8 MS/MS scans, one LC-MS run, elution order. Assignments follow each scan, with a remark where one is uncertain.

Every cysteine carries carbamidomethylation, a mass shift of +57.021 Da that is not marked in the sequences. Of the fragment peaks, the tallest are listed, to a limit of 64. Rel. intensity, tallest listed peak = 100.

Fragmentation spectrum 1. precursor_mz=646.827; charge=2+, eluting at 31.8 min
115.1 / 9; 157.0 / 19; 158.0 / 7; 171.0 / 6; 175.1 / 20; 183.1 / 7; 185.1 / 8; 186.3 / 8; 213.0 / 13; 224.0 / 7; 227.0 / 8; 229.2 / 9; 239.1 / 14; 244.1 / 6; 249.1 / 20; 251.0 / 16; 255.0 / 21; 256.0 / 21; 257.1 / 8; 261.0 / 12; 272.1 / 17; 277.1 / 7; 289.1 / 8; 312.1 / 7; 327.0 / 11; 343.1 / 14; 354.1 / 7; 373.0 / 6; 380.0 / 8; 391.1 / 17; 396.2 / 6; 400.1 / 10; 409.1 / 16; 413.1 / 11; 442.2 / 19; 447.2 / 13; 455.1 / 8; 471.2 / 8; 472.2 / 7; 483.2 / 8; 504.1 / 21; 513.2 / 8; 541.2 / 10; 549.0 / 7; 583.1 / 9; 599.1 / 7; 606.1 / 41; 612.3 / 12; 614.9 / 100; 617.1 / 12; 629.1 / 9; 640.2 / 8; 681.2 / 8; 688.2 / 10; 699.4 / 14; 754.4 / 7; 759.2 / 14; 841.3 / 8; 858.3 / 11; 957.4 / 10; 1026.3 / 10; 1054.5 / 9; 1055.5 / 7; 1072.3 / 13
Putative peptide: RDVVAASM[Oxidation]SNAR
ID confidence: 90%
Peak assignments: [(255.0, "b2-NH3"), (175.1, "y1"), (157.0, "y1-H2O"), (442.2, "a4"), (272.1, "b2"), (343.1, "a3 or y3-NH3"), (699.4, "b7"), (447.2, "y4"), (612.3, "b6"), (541.2, "b5"), (229.2, "y2-NH3"), (513.2, "a5"), (681.2, "y6"), (354.1, "b3-NH3"), (244.1, "a2")]

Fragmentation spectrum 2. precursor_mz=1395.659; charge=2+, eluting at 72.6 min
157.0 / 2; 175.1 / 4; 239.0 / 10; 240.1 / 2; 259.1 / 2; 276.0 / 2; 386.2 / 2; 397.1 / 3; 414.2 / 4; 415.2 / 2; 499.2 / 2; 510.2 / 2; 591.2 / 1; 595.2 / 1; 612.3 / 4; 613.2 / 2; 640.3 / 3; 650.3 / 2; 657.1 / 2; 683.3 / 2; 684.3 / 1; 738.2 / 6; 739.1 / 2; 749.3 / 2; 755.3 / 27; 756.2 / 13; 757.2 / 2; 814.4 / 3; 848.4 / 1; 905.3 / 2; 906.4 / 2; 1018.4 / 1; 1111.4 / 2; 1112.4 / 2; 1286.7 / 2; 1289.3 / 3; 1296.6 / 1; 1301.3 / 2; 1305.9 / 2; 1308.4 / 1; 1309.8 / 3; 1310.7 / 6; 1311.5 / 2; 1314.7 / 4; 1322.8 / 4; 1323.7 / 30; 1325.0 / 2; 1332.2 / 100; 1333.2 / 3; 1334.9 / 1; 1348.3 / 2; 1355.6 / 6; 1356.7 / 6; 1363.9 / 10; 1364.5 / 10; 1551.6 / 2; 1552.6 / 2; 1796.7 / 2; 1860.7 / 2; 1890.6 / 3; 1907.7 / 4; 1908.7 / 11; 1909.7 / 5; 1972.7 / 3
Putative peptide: RQEIIDSM[Oxidation]GENNGFTSM[Oxidation]VVLCTTR
ID confidence: 90%
Peak assignments: [(755.3, "b6"), (756.2, "b6 iso1"), (738.2, "b6-NH3"), (612.3, "a5"), (414.2, "b3"), (175.1, "y1"), (397.1, "b3-NH3"), (814.4, "a7"), (640.3, "b5"), (259.1, "y2-NH3"), (386.2, "a3"), (739.1, "b6-NH3 iso1"), (650.3, "y5"), (848.4, "y7")]

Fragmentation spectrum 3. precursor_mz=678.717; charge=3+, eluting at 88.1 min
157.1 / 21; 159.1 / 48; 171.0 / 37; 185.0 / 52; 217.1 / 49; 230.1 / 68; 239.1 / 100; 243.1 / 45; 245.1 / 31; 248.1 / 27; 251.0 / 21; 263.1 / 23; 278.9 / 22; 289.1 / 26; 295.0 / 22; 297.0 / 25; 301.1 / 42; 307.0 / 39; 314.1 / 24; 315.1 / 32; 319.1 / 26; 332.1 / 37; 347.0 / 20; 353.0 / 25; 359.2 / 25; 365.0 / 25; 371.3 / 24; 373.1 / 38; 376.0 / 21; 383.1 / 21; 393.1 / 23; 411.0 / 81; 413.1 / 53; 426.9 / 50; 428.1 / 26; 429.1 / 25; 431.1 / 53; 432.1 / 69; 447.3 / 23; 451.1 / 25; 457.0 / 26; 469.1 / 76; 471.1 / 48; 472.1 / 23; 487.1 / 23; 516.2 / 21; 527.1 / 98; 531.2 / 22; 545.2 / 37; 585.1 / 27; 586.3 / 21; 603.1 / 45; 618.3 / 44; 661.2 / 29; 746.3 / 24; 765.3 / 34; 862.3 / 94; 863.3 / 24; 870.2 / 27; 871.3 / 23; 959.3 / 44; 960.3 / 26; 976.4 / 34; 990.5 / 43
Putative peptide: KTGAINTTTAVNPFSVLATK
ID confidence: 99%
Peak assignments: [(862.3, "y8"), (432.1, "y4"), (230.1, "b2"), (471.1, "b5"), (618.3, "y6"), (959.3, "b10"), (976.4, "y9"), (765.3, "y7"), (248.1, "y2"), (585.1, "b6"), (960.3, "b10 iso1"), (319.1, "y3"), (863.3, "y8 iso1"), (531.2, "y5"), (383.1, "y7²⁺")]

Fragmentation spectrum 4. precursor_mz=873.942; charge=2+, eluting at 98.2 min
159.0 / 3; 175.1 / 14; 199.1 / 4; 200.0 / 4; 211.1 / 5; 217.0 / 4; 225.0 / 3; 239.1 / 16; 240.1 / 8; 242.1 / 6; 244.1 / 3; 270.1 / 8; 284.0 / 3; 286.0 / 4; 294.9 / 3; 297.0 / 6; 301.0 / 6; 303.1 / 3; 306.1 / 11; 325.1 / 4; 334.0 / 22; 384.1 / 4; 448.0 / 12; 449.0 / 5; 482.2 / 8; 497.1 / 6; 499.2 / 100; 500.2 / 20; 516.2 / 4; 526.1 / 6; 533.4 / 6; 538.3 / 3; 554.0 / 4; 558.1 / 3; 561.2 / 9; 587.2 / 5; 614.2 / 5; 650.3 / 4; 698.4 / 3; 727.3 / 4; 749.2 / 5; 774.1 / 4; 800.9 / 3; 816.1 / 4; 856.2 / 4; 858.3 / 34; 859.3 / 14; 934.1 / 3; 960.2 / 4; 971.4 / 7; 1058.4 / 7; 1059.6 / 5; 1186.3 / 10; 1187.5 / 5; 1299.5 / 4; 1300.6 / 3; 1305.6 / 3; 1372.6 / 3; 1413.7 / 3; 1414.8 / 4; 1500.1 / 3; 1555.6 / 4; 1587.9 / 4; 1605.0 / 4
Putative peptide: M[Oxidation]WNIQSIPFDPVQR
ID confidence: 99%
Peak assignments: [(499.2, "y4"), (858.3, "y7"), (334.0, "b2"), (500.2, "y4 iso1"), (859.3, "y7 iso1"), (175.1, "y1"), (448.0, "b3"), (306.1, "a2"), (1186.3, "y10"), (561.2, "b4"), (482.2, "y4-NH3"), (1058.4, "y9"), (971.4, "y8"), (1059.6, "y9 iso1"), (1187.5, "y10 iso1"), (614.2, "y5"), (449.0, "b3 iso1"), (384.1, "y3-H2O"), (286.0, "y2-NH3"), (1414.8, "y12 iso1"), (1555.6, "b13-NH3"), (650.3, "y11²⁺"), (1413.7, "y12"), (159.0, "W immonium"), (303.1, "y2")]

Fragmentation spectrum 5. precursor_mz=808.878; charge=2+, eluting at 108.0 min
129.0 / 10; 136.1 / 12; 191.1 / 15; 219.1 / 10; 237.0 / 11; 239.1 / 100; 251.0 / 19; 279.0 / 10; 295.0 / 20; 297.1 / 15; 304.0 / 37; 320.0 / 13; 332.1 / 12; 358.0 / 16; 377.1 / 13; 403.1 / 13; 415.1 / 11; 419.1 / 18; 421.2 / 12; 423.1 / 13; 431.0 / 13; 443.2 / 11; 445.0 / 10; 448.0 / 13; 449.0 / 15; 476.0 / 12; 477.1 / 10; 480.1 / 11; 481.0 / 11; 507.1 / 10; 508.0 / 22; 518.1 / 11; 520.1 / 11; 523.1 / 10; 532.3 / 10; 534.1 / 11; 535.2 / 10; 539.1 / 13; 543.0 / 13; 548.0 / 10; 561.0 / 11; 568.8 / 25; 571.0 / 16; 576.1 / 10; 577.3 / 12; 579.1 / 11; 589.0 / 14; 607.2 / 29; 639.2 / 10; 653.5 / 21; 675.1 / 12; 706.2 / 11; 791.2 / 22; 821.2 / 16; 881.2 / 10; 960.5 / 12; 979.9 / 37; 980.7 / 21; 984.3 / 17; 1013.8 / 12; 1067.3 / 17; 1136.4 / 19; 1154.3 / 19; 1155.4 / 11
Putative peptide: unassigned

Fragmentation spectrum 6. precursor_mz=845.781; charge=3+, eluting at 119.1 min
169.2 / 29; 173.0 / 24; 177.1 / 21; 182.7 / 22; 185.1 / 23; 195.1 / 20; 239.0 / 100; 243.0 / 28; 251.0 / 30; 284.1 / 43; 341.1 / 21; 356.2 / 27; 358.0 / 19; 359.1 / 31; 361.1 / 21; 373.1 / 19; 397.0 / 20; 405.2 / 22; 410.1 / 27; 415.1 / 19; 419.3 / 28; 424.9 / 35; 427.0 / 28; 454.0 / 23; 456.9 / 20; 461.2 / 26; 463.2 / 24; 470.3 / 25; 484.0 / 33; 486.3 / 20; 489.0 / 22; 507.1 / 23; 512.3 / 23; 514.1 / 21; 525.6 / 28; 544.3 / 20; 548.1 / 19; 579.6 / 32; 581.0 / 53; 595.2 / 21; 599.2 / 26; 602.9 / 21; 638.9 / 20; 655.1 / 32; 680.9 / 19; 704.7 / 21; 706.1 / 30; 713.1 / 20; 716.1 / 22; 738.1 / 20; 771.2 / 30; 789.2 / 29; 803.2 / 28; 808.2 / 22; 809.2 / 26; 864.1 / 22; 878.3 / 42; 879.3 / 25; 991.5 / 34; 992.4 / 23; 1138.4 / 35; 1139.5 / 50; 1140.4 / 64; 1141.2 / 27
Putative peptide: no confident match

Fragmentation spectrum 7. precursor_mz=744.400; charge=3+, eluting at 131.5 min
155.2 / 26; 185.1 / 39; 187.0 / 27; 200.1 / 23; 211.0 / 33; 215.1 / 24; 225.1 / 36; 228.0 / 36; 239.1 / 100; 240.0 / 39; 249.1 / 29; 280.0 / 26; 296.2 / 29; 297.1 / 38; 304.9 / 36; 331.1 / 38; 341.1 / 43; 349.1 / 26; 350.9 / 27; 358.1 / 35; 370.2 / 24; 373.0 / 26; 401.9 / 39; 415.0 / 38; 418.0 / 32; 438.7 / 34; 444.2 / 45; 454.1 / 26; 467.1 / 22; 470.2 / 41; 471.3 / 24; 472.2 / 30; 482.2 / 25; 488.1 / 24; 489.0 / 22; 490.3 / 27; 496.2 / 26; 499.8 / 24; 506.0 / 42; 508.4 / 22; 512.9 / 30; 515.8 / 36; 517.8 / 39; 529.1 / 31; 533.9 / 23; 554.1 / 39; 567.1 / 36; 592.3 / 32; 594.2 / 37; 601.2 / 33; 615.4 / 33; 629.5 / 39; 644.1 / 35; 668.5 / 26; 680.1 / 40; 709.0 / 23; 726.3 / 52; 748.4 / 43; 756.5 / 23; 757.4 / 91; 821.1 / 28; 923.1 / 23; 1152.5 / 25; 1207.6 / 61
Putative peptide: no peptide assigned

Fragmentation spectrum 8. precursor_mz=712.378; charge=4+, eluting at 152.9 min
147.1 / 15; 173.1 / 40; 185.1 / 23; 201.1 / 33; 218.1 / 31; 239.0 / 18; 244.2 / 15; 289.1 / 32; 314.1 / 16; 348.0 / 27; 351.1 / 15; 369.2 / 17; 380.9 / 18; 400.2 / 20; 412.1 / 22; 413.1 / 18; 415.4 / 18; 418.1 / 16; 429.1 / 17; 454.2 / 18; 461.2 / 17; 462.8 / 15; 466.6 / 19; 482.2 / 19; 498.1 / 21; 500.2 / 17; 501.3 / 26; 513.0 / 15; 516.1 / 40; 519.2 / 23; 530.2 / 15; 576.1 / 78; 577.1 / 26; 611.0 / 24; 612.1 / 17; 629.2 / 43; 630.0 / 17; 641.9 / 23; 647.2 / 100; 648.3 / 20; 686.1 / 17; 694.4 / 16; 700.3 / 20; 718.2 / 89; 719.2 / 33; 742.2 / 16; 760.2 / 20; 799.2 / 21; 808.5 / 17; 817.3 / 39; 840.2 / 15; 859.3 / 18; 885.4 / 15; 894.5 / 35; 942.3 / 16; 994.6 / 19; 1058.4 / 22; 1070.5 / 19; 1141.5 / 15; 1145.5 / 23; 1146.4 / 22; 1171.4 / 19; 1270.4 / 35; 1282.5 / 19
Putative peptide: LSMESVLVTVTATMTHGSALVAAGTEAAK
ID confidence: 99%
Peak assignments: [(647.2, "y7 or b6"), (718.2, "y8"), (576.1, "y6"), (629.2, "b6-H2O or y7-H2O"), (173.1, "a2"), (817.3, "y9"), (894.5, "y19²⁺"), (201.1, "b2"), (719.2, "y8 iso1"), (289.1, "y3"), (218.1, "y2"), (501.3, "y11²⁺"), (577.1, "y6 iso1"), (519.2, "y5"), (1145.5, "y13"), (641.9, "y14²⁺"), (799.2, "y17-H2O²⁺ or y9-H2O"), (760.2, "b7"), (700.3, "y8-H2O"), (1070.5, "y12-H2O"), (1282.5, "y14"), (994.6, "y21²⁺"), (859.3, "b8"), (808.5, "y17²⁺"), (461.2, "b4"), (418.1, "y4"), (314.1, "b3-H2O"), (742.2, "b7-H2O"), (942.3, "b9-H2O"), (147.1, "y1"), (530.2, "b5-H2O or b10²⁺"), (885.4, "y19-H2O²⁺")]

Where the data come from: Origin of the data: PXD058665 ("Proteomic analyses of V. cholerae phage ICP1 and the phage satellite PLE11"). Species listed for the study: Vibrio cholerae O1 biovar El Tor str. N16961 and Vibrio phage ICP1_2006_E. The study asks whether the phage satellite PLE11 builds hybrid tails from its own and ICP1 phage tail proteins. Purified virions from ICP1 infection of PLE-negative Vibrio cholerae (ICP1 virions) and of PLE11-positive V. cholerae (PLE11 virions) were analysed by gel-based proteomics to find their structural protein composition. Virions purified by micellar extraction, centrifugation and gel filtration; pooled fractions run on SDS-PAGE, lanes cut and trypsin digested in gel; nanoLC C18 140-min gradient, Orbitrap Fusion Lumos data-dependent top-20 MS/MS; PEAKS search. Sample details: strain: ICP1_2006_Dha_E deltaCRISPR deltacas2-3; material: purified ICP1 virions; genotype: PLE-negative host; treatment: infection with ICP1_2006_Dha_E deltaCRISPR deltacas2-3 at MOI 2.5. Protease used: trypsin. Note that the data were acquired on Orbitrap Fusion Lumos with HCD fragmentation. MS2 resolution: low (0.5 m/z tolerance).